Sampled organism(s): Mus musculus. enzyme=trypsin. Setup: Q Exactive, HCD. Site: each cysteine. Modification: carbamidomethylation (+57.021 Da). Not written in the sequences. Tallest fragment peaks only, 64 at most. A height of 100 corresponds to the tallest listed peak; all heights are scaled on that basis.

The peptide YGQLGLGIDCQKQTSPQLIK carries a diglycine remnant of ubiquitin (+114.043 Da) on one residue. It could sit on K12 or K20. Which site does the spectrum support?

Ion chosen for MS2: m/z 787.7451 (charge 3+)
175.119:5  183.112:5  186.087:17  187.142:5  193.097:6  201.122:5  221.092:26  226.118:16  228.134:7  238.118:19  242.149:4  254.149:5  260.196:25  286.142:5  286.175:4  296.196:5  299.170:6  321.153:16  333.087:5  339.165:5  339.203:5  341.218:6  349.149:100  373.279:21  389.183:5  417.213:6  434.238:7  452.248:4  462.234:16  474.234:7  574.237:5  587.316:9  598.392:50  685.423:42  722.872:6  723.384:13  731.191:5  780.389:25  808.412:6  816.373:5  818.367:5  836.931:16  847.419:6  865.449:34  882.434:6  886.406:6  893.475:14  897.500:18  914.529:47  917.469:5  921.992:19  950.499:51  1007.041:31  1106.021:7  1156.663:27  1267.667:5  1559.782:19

Modification site K12, peptide YGQLGLGIDCQK[GG]QTSPQLIK. Agreement with y5 at 598.392, y6 at 685.423 and y8 at 914.529 is found for K12 but not for K20.

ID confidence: near certain, 99%
Peak labels:
349.149,b3
950.499,y16²⁺
598.392,y5
914.529,y8
685.423,y6
865.449,y14²⁺
1007.041,y17²⁺
1156.663,y9
221.092,b2
780.389,y12²⁺
260.196,y2
373.279,y3
921.992,y15²⁺
1559.782,y12
897.500,y8-NH3
186.087,internal-GQ
226.118,internal-PQ
321.153,a3
836.931,y13²⁺
462.234,b4
434.238,a4
228.134,internal-GLG
299.170,internal-GQL
722.872,y11²⁺
193.097,a2
341.218,internal-LGLG
917.469,b9
187.142,y3²⁺
339.203,internal-PQL
242.149,internal-QL